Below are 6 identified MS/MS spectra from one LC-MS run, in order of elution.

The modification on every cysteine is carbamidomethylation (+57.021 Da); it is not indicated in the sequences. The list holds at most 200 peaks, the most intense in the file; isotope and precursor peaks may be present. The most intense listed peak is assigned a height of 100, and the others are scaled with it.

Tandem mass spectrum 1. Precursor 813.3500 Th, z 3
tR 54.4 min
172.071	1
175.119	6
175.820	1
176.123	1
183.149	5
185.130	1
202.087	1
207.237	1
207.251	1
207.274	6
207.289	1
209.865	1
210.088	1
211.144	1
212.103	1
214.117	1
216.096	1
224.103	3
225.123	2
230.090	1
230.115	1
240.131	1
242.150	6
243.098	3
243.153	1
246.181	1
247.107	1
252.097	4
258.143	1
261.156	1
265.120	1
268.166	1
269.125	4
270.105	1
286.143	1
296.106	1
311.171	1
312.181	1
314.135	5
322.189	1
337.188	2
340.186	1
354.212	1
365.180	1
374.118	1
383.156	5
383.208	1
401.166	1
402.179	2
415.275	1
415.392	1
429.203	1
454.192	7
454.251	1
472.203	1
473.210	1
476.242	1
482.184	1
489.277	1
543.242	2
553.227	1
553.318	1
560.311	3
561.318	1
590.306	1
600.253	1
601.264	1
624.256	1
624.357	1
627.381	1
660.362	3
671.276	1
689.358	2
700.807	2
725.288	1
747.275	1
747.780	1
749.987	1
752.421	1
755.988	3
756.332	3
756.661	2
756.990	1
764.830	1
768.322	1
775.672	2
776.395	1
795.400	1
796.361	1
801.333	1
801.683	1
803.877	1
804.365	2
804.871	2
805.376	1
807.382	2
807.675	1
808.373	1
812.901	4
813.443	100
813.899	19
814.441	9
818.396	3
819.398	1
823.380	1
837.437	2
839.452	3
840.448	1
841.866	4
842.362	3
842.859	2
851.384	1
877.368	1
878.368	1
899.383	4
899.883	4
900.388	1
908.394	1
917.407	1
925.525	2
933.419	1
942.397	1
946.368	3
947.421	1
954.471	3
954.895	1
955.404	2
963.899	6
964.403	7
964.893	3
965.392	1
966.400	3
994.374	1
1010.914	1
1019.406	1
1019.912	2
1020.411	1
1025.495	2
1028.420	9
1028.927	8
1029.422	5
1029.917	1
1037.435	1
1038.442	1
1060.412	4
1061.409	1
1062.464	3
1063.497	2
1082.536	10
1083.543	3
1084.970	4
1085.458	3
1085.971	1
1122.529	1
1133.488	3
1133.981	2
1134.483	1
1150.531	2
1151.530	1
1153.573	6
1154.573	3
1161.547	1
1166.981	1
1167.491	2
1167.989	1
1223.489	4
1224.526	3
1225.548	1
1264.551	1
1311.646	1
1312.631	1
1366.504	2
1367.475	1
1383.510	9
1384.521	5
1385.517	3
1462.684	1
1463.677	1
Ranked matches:
  NGPLEEDGERYDEDEEAAKDR with an M+1 precursor - good, 85%
Annotation: 172.071 -> b2; 175.119 -> y1; 176.123 -> y1 iso1; 252.097 -> b3-NH3; 268.166 -> internal GPL; 269.125 -> b3; 340.186 -> internal PLE; 365.180 -> b4-NH3; 374.118 -> internal EED; 401.166 -> internal EEAA; 489.277 -> y4; 560.311 -> y5; 561.318 -> y5 iso1; 689.358 -> y6; 801.333 -> b14-H2O²⁺; 818.396 -> y7; 819.398 -> y7 iso1; 841.866 -> y14²⁺; 842.362 -> y14²⁺ iso1; 842.859 -> y14²⁺ iso2; 899.383 -> y15²⁺; 899.883 -> y15²⁺ iso1; 900.388 -> y15²⁺ iso2; 933.419 -> y8; 954.895 -> y16-H2O²⁺; 955.404 -> y16-H2O²⁺ iso1; 963.899 -> y16²⁺; 964.403 -> y16²⁺ iso1; 1019.406 -> y17-H2O²⁺; 1019.912 -> y17-NH3²⁺; 1020.411 -> y17-NH3²⁺ iso1; 1028.420 -> y17²⁺; 1028.927 -> y17²⁺ iso1; 1029.422 -> y17²⁺ iso2; 1029.917 -> y17²⁺ iso3; 1062.464 -> y9; 1084.970 -> y18²⁺; 1133.488 -> y19²⁺; 1133.981 -> y19²⁺ iso1; 1134.483 -> y19²⁺ iso2

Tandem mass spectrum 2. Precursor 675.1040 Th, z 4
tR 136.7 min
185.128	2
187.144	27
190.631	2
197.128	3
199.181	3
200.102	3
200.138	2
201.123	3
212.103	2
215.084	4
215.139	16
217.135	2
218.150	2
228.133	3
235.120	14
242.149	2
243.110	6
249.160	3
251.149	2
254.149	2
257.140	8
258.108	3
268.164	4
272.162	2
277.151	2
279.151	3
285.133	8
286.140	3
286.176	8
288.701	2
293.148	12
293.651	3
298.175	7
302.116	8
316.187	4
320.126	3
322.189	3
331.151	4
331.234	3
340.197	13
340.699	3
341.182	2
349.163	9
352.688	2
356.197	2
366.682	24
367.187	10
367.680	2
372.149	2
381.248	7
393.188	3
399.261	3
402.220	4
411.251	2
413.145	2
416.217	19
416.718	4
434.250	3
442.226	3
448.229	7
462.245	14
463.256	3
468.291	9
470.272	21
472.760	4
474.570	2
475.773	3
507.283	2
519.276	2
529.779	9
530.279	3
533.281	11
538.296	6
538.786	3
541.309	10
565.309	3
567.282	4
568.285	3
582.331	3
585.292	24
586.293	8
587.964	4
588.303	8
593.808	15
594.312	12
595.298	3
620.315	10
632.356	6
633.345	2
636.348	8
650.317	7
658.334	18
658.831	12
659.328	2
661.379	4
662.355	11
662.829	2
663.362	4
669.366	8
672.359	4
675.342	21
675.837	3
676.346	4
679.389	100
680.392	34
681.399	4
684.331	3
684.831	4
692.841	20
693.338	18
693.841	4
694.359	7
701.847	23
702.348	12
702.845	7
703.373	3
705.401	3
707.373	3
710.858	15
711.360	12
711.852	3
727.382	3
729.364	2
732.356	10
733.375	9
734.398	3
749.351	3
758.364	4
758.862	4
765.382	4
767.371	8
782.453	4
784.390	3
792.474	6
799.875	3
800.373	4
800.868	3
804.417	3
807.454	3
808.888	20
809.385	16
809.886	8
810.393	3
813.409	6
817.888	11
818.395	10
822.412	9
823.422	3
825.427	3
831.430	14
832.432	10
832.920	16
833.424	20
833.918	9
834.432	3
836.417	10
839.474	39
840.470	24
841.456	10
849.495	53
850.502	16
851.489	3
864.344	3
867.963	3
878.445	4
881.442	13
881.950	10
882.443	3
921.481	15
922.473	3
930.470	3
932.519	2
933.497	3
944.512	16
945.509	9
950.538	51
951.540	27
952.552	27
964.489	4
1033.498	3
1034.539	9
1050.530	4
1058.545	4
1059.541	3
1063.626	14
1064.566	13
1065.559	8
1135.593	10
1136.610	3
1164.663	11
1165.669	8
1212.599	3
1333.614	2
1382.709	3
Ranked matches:
  HPNVHFVLNQESMTLTGLPNHLAK - firm, 99%
Annotation: 185.128 -> internal LA; 187.144 -> internal TL-CO; 197.128 -> internal TL-H2O; 200.138 -> y2-H2O; 201.123 -> y2-NH3; 212.103 -> internal PN; 215.139 -> internal TL; 218.150 -> y2; 228.133 -> internal LN; 235.120 -> b2; 243.110 -> internal NQ; 251.149 -> internal HL; 254.149 -> internal LTG-H2O; 257.140 -> internal HF-CO; 258.108 -> internal QE; 268.164 -> internal GLP; 272.162 -> internal LTG; 285.133 -> internal HF; 286.140 -> internal HF iso1; 293.148 -> b5²⁺; 293.651 -> b5²⁺ iso1; 298.175 -> internal TLT-H2O; 302.116 -> internal SMT-H2O; 316.187 -> internal TLT; 320.126 -> internal SMT; 322.189 -> internal HLA; 331.151 -> b3-H2O; 331.234 -> y3; 340.197 -> y6²⁺; 340.699 -> y6²⁺ iso1; 349.163 -> b3; 366.682 -> b6²⁺; 367.187 -> b6²⁺ iso1; 372.149 -> internal NQE; 416.217 -> b7²⁺; 416.718 -> b7²⁺ iso1; 448.229 -> b4; 462.245 -> internal LPNH; 468.291 -> y4; 472.760 -> b8²⁺; 475.773 -> y9²⁺; 529.779 -> b9²⁺; 530.279 -> b9²⁺ iso1; 533.281 -> internal PNHLA; 565.309 -> y5-NH3; 567.282 -> b5-H2O; 582.331 -> y5; 585.292 -> b5; 586.293 -> b5 iso1; 593.808 -> b10²⁺; 594.312 -> b10²⁺ iso1; 595.298 -> internal PNVHF; 658.334 -> b11²⁺; 658.831 -> b11²⁺ iso1; 659.328 -> b11²⁺ iso2; 662.355 -> y6-NH3; 663.362 -> y6-NH3 iso1; 679.389 -> y6; 680.392 -> y6 iso1; 681.399 -> y6 iso2; 692.841 -> b12-H2O²⁺; 693.338 -> b12-H2O²⁺ iso1; 693.841 -> b12-H2O²⁺ iso2; 701.847 -> b12²⁺; 702.348 -> b12²⁺ iso1; 702.845 -> b12²⁺ iso2; 732.356 -> b6; 758.364 -> b13-H2O²⁺; 758.862 -> b13-H2O²⁺ iso1; 767.371 -> b13²⁺; 792.474 -> y7; 808.888 -> b14-H2O²⁺; 809.385 -> b14-H2O²⁺ iso1; 809.886 -> b14-H2O²⁺ iso2; 810.393 -> b14-H2O²⁺ iso3; 813.409 -> b7-H2O; 817.888 -> b14²⁺; 818.395 -> b14²⁺ iso1; 831.430 -> b7; 832.432 -> b7 iso1; 849.495 -> y8; 850.502 -> y8 iso1; 932.519 -> y9-H2O; 944.512 -> b8; 945.509 -> b8 iso1; 950.538 -> y9; 951.540 -> y9 iso1; 1058.545 -> b9; 1059.541 -> b9 iso1; 1063.626 -> y10; 1164.663 -> y11; 1165.669 -> y11 iso1

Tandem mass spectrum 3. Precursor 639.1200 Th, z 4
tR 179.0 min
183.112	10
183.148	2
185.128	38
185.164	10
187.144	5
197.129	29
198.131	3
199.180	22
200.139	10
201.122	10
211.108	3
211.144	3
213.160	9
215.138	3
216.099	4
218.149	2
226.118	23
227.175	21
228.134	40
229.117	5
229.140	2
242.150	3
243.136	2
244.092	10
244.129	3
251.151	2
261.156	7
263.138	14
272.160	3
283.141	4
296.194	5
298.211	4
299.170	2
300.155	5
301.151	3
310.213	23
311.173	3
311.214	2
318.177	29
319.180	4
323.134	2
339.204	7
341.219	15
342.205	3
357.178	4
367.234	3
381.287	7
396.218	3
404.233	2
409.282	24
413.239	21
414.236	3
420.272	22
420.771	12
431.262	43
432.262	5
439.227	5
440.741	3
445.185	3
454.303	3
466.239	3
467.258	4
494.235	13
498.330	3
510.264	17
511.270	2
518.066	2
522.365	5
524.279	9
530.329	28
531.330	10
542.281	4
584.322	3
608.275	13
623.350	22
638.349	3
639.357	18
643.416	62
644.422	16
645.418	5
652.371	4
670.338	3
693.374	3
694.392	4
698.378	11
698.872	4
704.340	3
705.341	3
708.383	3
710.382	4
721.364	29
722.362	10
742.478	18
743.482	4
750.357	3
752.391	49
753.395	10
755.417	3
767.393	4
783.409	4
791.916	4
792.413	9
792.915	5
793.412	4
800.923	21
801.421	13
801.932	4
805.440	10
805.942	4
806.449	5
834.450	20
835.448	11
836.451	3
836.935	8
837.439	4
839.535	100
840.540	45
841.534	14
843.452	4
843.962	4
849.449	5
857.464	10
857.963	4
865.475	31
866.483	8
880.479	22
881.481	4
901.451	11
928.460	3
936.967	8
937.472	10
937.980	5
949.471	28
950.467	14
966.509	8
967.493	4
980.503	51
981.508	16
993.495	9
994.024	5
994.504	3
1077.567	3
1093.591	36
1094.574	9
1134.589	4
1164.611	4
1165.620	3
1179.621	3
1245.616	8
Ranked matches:
  NELHNLLDKPQLQGIPVLVLGNK with an M+1 precursor - good, 90%
Annotation: 216.099 -> a2; 244.092 -> b2; 244.129 -> y2-NH3; 261.156 -> y2; 299.170 -> internal LQG; 301.151 -> y3-NH3; 310.213 -> internal IPV; 311.214 -> internal IPV iso1; 318.177 -> y3; 319.180 -> y3 iso1; 339.204 -> internal PQL; 341.219 -> internal NLL; 357.178 -> b3; 367.234 -> internal GIPV; 409.282 -> internal PVLV; 414.236 -> y4-NH3; 420.272 -> y8²⁺; 420.771 -> y8²⁺ iso1; 431.262 -> y4; 432.262 -> y4 iso1; 466.239 -> b8-H2O²⁺; 467.258 -> internal PQLQ; 494.235 -> b4; 522.365 -> internal PVLVL; 524.279 -> internal PQLQG; 530.329 -> y5; 531.330 -> y5 iso1; 608.275 -> b5; 643.416 -> y6; 644.422 -> y6 iso1; 704.340 -> b6-NH3; 705.341 -> b6-NH3 iso1; 708.383 -> b12²⁺; 721.364 -> b6; 722.362 -> b6 iso1; 742.478 -> y7; 743.482 -> y7 iso1; 791.916 -> b14-H2O²⁺; 792.413 -> b14-NH3²⁺; 792.915 -> b14-NH3²⁺ iso1; 793.412 -> b14-NH3²⁺ iso2; 800.923 -> b14²⁺; 801.421 -> b14²⁺ iso1; 806.449 -> a7; 834.450 -> b7; 835.448 -> b7 iso1; 836.451 -> b7 iso2; 839.535 -> y8; 840.540 -> y8 iso1; 857.464 -> b15²⁺; 857.963 -> b15²⁺ iso1; 949.471 -> b8; 950.467 -> b8 iso1; 1077.567 -> b9

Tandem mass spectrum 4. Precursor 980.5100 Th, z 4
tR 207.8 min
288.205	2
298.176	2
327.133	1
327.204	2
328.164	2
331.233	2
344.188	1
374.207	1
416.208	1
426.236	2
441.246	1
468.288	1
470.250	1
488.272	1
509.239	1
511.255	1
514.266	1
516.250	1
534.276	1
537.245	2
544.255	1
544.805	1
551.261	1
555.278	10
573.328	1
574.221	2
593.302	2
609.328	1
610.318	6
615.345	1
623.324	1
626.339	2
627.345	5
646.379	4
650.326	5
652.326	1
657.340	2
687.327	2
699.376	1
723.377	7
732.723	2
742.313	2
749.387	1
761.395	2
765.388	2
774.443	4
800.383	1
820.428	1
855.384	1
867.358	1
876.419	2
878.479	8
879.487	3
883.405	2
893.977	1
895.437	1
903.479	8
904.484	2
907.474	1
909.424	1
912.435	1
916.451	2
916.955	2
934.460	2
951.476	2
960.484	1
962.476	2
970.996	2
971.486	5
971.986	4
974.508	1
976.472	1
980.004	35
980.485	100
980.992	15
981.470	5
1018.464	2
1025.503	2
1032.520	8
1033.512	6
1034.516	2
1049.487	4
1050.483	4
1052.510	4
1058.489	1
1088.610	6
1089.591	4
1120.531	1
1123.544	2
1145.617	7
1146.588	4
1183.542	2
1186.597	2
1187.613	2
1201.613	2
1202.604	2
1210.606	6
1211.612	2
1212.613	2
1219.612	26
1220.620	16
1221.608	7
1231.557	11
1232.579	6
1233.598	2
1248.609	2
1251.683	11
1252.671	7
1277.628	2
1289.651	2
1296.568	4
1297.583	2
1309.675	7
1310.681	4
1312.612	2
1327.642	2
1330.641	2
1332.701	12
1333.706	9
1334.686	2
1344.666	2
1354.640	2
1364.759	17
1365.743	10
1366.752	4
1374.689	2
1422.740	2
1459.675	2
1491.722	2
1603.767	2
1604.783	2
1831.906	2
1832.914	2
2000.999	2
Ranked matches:
  LTLLHNGEPLYIPVTQEPAPMTEDLLEEQSEVLAK with an M+1 precursor - good, 90%
Annotation: 298.176 -> internal PVT; 331.233 -> y3; 374.207 -> internal PLY; 426.236 -> internal PVTQ; 488.272 -> b9²⁺; 544.805 -> b10²⁺; 555.278 -> internal PVTQE; 574.221 -> internal PMTED; 626.339 -> b11²⁺; 646.379 -> y6; 774.443 -> y7; 878.479 -> b8; 879.487 -> b8 iso1; 903.479 -> y8; 904.484 -> y8 iso1; 916.451 -> y16²⁺; 916.955 -> y16²⁺ iso1; 1032.520 -> y9; 1088.610 -> b10; 1120.531 -> y20-NH3²⁺; 1145.617 -> y10; 1251.683 -> b11; 1277.628 -> y23²⁺; 1364.759 -> b12; 1604.783 -> y29-H2O²⁺; 1831.906 -> y16; 1832.914 -> y16 iso1

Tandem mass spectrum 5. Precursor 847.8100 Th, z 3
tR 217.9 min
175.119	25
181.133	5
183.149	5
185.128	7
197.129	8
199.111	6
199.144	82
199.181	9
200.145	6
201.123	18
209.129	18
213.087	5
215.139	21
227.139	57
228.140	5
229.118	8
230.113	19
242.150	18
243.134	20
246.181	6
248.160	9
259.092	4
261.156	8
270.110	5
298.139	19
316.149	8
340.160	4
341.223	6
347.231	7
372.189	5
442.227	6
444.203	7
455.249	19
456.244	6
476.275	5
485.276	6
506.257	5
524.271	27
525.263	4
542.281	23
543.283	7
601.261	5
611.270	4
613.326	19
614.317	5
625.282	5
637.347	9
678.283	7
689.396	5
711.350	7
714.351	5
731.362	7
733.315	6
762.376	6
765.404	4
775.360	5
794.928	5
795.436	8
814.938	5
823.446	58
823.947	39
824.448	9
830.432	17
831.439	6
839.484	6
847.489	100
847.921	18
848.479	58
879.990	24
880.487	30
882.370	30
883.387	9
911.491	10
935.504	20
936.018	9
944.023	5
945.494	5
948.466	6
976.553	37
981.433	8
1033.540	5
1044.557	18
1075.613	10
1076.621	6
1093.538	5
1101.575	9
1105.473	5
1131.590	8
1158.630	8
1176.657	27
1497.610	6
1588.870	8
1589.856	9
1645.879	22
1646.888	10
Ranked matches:
  [Acetyl]-ALLDSLQLGPDSLTVHLIHEVTK - firm, 99%
Annotation: 197.129 -> internal LT-H2O; 199.144 -> a2; 201.123 -> internal SL; 209.129 -> b2-H2O; 213.087 -> internal PD; 215.139 -> internal LT; 227.139 -> b2; 228.140 -> b2 iso1; 229.118 -> internal LD; 242.150 -> internal LQ; 248.160 -> y2; 270.110 -> internal GPD; 298.139 -> internal LDS-H2O; 316.149 -> internal LDS; 347.231 -> y3; 455.249 -> b4; 476.275 -> y4; 524.271 -> b5-H2O; 542.281 -> b5; 543.283 -> b5 iso1; 613.326 -> y5; 637.347 -> b6-H2O; 765.404 -> b7-H2O; 794.928 -> y14²⁺; 795.436 -> y14²⁺ iso1; 814.938 -> y15-NH3²⁺; 823.446 -> y15²⁺; 823.947 -> y15²⁺ iso1; 824.448 -> y15²⁺ iso2; 839.484 -> y7; 879.990 -> y16²⁺; 880.487 -> y16²⁺ iso1; 935.504 -> b9-H2O; 944.023 -> y17²⁺; 976.553 -> y8; 1033.540 -> b10-NH3; 1075.613 -> y9; 1076.621 -> y9 iso1; 1101.575 -> y20²⁺; 1176.657 -> y10; 1588.870 -> y14; 1645.879 -> y15; 1646.888 -> y15 iso1

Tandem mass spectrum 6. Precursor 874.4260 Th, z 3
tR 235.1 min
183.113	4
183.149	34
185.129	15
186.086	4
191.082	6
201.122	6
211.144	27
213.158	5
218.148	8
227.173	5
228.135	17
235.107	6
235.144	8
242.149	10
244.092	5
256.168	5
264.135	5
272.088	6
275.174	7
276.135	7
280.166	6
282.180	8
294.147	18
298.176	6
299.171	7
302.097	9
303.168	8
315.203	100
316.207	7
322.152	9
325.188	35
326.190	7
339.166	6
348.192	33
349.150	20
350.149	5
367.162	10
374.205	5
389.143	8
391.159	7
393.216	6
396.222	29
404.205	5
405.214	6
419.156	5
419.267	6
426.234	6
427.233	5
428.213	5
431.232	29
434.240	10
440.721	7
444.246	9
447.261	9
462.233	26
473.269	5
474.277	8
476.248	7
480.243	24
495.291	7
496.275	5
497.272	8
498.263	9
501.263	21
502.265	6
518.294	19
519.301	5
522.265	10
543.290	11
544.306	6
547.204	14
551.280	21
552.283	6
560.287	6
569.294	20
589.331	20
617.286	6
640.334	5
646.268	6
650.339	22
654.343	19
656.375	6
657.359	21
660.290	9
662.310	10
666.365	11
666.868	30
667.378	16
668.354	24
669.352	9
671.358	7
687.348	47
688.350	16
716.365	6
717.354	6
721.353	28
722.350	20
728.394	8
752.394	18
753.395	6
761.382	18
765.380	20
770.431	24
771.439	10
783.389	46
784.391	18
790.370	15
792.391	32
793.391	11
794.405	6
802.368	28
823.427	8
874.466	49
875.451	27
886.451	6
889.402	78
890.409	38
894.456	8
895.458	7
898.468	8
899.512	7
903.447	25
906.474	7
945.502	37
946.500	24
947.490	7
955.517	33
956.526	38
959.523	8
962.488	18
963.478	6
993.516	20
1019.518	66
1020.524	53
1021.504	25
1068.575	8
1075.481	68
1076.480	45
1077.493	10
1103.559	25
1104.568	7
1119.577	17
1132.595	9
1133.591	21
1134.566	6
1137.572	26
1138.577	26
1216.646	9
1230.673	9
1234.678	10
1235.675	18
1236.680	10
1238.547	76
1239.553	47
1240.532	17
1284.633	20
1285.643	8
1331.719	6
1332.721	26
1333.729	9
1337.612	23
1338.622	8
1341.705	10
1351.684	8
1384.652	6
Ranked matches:
  EPASIAVDPLSGFVYWSDWGEPAK - firm, 99%
Annotation: 201.122 -> y2-NH3; 218.148 -> y2; 298.176 -> y3-NH3; 315.203 -> y3; 316.207 -> y3 iso1; 367.162 -> b4-H2O; 389.143 -> internal WSD; 405.214 -> internal LSGF; 426.234 -> y4-H2O; 444.246 -> y4; 480.243 -> b5-H2O; 498.263 -> b5; 501.263 -> y5; 502.265 -> internal PLSGF; 551.280 -> b6-H2O; 552.283 -> b6-H2O iso1; 569.294 -> b6; 650.339 -> b7-H2O; 668.354 -> b7; 669.352 -> b7 iso1; 687.348 -> y6; 688.350 -> y6 iso1; 765.380 -> b8-H2O; 783.389 -> b8; 784.391 -> b8 iso1; 802.368 -> y7; 889.402 -> y8; 890.409 -> y8 iso1; 993.516 -> b10; 1075.481 -> y9; 1076.480 -> y9 iso1; 1119.577 -> b12-H2O; 1137.572 -> b12; 1138.577 -> b12 iso1; 1238.547 -> y10; 1239.553 -> y10 iso1; 1284.633 -> b13; 1285.643 -> b13 iso1; 1337.612 -> y11; 1338.622 -> y11 iso1

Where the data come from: The sample is from Homo sapiens. Experimental condition: strain: OVISE; material: cultured cells; genotype: ARID1A mutant with tet-inducible wild-type ARID1A; treatment: doxycycline (ARID1A induction); dose: 1 µg/ml; time: 96 h; medium: RPMI 1640 with 10% fetal calf serum. Protein digestion was performed with trypsin. Tandem mass spectra were obtained by HCD.